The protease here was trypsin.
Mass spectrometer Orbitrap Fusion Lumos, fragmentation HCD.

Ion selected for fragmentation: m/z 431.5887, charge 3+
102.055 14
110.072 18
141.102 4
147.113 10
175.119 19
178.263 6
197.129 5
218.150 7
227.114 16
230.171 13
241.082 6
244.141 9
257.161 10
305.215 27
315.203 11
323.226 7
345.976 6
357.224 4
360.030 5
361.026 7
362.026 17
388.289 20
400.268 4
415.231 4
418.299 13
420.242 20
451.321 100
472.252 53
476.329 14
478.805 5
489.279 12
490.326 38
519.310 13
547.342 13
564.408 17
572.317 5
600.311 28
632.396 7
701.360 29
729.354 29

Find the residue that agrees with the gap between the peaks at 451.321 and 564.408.
The difference is 113.087, which corresponds to leucine or isoleucine (L/I), residue mass 113.084.

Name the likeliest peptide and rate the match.
SRLDQELK[+304.2071]
Match confidence: very strong

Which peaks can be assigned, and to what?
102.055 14 Imm-E
110.072 18 unassigned
141.102 4 unassigned
147.113 10 unassigned
175.119 19 unassigned
178.263 6 unassigned
197.129 5 unassigned
218.150 7 unassigned
227.114 16 b2-NH3+
230.171 13 unassigned
241.082 6 unassigned
244.141 9 b2+
257.161 10 unassigned
305.215 27 cleaved tag
315.203 11 unassigned
323.226 7 unassigned
345.976 6 unassigned
357.224 4 b3+
360.030 5 unassigned
361.026 7 unassigned
362.026 17 unassigned
388.289 20 unassigned
400.268 4 unassigned
415.231 4 unassigned
418.299 13 unassigned
420.242 20 unassigned
451.321 100 y1+
472.252 53 b4+
476.329 14 unassigned
478.805 5 unassigned
489.279 12 unassigned
490.326 38 unassigned
519.310 13 unassigned
547.342 13 unassigned
564.408 17 y2+
572.317 5 a5+
600.311 28 b5+
632.396 7 unassigned
701.360 29 a6+
729.354 29 b6+

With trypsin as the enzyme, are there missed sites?
1, on the C-terminal side of R2.

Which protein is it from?
Small ribosomal subunit protein uS4 (Rps9, Q6ZWN5), residues 23 to 30.

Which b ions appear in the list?
b2, b3, b4, b5 and b6.

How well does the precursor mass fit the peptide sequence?
The deviation from the calculated m/z of 431.5880 is +1.7 ppm.